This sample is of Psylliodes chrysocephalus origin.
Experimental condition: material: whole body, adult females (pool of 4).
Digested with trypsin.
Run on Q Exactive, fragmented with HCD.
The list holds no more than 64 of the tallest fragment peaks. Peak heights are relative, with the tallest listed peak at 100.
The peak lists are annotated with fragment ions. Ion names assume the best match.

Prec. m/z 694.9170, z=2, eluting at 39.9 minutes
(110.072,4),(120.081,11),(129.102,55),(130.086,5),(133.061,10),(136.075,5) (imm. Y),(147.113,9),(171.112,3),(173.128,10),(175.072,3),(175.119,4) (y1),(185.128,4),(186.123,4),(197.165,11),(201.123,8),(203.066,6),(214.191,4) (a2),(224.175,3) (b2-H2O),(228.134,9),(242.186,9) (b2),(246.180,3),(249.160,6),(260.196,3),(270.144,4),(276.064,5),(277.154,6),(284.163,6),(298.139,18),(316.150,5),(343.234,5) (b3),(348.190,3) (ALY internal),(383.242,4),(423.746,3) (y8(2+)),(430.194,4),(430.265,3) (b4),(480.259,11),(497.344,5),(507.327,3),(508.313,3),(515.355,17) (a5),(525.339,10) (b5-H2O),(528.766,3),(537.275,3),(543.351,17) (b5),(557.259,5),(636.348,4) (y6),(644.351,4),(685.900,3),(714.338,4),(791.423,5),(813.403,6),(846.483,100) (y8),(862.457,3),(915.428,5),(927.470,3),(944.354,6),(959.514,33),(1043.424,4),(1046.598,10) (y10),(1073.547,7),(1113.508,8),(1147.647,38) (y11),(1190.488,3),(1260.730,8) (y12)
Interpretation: KITSIPIALYGGR
Est. probability: 99%
Other contenders: none found
Modified residues: none
Precursor mass error: +0.5 ppm
Share of listed intensity explained: 42%
Cleavages seen: 7 of 12
From protein: Isopropylmalate dehydrogenase-like domain-containing protein (PSYICH_LOCUS4458, A0A9P0CR28)
Location: 38-50
Species: Psylliodes chrysocephalus
Measured neutral mass: 1387.819 Da
Order taken from the database: P6-I7, A8-G12